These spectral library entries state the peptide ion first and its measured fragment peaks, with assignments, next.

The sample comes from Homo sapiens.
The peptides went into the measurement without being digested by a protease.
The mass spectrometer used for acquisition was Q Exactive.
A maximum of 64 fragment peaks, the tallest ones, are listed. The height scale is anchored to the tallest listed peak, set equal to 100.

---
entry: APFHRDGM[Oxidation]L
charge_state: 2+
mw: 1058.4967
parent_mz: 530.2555
MZ: [120.081,129.102,132.102,136.076,141.102,157.097,169.097,185.092,193.064,215.139,217.134,245.128,254.161,298.156,372.676,390.248,394.697,407.245,414.209,415.757,419.217,423.270,429.190,435.634,441.710,446.210,450.284,456.803,462.739,464.271,464.704,465.786,473.710,474.228,474.300,480.298,499.274,521.297,522.336,543.283,607.286,614.273,680.348,685.310,740.256,744.345,827.414,845.526,891.407,892.422,932.471,977.575,988.476,995.505,1040.582,1042.524,1059.520,1060.682]
relInt: [5,4,2,1,9,1,10,2,1,4,4,4,2,2,4,2,2,2,2,2,3,2,3,2,2,3,2,3,11,4,2,3,3,3,8,2,2,2,3,2,4,3,6,2,3,17,10,3,10,5,3,9,46,27,8,11,37,100]
ann: ["imm(F)",null,"y1+",null,"a2+",null,"b2+",null,null,"y2-CH4SO+",null,null,null,"b3-H2O+","y6++",null,null,null,"y7-CH4SO++",null,null,null,null,null,null,"y7++",null,null,null,null,"b8++",null,null,null,null,null,null,null,null,null,"y5+",null,"y6-CH4SO+",null,null,"y6+","y7-CH4SO+",null,"y7+",null,null,null,null,null,null,null,null,null]
Confidence: 0.98